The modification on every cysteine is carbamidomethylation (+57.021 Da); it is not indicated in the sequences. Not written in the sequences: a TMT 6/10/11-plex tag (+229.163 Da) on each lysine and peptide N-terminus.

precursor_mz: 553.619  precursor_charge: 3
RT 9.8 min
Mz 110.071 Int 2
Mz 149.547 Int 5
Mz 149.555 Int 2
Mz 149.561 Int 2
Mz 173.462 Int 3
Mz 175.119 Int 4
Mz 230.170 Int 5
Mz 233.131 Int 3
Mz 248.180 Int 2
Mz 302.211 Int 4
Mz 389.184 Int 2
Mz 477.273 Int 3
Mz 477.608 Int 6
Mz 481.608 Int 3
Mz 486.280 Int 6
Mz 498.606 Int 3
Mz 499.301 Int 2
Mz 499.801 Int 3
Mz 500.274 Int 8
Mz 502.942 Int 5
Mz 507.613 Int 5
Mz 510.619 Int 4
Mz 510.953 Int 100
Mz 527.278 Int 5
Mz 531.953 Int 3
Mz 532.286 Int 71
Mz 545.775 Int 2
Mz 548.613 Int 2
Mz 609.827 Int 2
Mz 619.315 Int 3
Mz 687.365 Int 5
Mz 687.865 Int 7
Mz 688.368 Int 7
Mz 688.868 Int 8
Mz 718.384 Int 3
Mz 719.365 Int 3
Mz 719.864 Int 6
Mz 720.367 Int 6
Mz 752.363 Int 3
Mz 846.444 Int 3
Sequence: M[Oxidation]M[Oxidation]MQSGEAKR (confidence 0.25); M[Oxidation]MM[Oxidation]QSGEAKR (confidence 0.20); MM[Oxidation]M[Oxidation]QSGEAKR (confidence 0.15)
Measured neutral mass: 1657.835 Da
Annotation (first sequence):
175.119  y1+
230.170  whole tag
302.211  y3++
532.286  precursor-CH4SO+++

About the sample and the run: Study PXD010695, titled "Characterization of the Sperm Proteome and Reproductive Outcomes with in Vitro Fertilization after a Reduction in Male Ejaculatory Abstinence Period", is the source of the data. Sample: Homo sapiens. Sample conditions: material: sperm from semen; clinical group: normal. Peptides were produced with trypsin as the protease. The fragmentation method was HCD, and the measurements were made on Orbitrap Fusion.